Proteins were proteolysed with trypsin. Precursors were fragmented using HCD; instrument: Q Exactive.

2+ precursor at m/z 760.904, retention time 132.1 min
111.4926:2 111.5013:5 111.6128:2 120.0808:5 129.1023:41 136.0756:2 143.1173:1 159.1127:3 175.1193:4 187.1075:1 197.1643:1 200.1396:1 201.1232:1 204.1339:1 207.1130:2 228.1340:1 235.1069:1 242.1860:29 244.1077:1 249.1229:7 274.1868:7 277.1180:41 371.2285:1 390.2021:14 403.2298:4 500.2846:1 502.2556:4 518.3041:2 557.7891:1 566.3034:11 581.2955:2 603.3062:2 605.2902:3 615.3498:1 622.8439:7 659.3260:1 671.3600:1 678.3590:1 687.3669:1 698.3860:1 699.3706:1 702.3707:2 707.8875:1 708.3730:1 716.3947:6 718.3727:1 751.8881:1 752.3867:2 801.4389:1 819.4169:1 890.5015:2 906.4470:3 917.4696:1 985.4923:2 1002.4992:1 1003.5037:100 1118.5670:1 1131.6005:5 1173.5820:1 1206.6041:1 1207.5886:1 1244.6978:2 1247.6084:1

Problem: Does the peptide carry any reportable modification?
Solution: No modifications to list.

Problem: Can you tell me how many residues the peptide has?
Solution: The peptide is 13 residues long.

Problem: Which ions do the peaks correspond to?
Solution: F immonium = 120.0808; y1 = 175.1193; internal IS = 201.1232; internal LK = 242.1860; a2 = 249.1229; y2 = 274.1868; b2 = 277.1180; internal ELK = 371.2285; b3 = 390.2021; y3 = 403.2298; b4-H2O = 500.2846; y9++ = 502.2556; y10-NH3++ = 557.7891; y10++ = 566.3034; y5 = 605.2902; b5 = 615.3498; y11++ = 622.8439; y12-H2O++ = 678.3590; y12++ = 687.3669; y6 = 718.3727; prec-H2O++ = 751.8881; prec-NH3++ = 752.3867; y7 = 819.4169; y8 = 906.4470; y9-H2O = 985.4923; y9 = 1003.5037; b10 = 1118.5670; y10 = 1131.6005; b11 = 1247.6084

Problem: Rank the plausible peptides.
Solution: FELKPSTISDEVR (0.99)

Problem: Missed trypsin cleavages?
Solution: None.

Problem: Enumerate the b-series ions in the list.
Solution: b2, b3, b5, b10 and b11.